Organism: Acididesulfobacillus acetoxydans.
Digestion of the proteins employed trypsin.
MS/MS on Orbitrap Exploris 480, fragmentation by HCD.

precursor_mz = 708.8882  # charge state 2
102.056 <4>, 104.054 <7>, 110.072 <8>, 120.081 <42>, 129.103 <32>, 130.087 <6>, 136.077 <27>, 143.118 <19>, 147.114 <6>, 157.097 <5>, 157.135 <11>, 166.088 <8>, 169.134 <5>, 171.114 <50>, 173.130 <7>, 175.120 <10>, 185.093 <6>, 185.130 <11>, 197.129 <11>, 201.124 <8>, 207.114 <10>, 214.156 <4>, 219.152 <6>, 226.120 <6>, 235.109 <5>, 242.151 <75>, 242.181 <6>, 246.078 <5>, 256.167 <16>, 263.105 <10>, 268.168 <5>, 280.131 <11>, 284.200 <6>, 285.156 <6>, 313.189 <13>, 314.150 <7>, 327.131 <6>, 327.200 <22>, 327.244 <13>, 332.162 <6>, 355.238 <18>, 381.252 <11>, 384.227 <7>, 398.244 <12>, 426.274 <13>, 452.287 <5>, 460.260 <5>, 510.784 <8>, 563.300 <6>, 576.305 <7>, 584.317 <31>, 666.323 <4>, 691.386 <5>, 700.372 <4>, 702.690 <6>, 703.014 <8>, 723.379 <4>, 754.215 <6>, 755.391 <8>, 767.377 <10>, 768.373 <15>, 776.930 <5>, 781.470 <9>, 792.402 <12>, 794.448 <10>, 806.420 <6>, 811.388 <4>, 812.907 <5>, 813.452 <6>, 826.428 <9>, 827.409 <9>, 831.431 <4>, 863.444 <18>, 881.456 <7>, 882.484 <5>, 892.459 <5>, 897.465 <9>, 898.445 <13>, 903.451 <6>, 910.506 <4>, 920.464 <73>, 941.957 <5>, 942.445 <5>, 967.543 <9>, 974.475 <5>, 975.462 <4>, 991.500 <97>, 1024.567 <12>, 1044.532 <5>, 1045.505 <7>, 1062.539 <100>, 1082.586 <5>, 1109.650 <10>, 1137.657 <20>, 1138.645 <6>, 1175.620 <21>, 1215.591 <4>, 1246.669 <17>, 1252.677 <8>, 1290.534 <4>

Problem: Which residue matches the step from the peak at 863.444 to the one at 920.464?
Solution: Gap: 57.020 | Match: glycine (G) | Residue mass: 57.021

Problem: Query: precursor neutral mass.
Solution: M = (m/z − 1.00728) × 2 = 1415.762 Da.

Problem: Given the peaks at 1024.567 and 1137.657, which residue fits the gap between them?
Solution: The separation is 113.090, consistent with leucine or isoleucine (L/I) at residue mass 113.084.

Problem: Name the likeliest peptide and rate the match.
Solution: VAALAAGAREGGLNF (very high, 99%)

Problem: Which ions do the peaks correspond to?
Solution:
166.088  y1 +F
280.131  y2 +N
792.402  y7
863.444  y8 +A
920.464  y9 +G
991.500  y10 +A
1062.539  y11 +A
1175.620  y12 +L
1246.669  y13 +A
171.114  b2 +VA
242.151  b3 +A
355.238  b4 +L
426.274  b5 +A
781.470  b9
910.506  b10 +E
967.543  b11 +G
1024.567  b12 +G
1137.657  b13 +L
263.105  y2-17
903.451  y9-17
974.475  y10-17
1044.532  y11-18
1045.505  y11-17
143.118  a2
214.156  a3
327.244  a4
1109.650  a13
700.372  parent-17^2+
157.135  internal AL-28
185.130  internal AL
256.167  internal AAL
285.156  internal GLN
313.189  internal LAAG
102.056  immonium E
120.081  immonium F

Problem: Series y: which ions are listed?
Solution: y1, y2, y7, y8, y9, y10, y11, y12 and y13.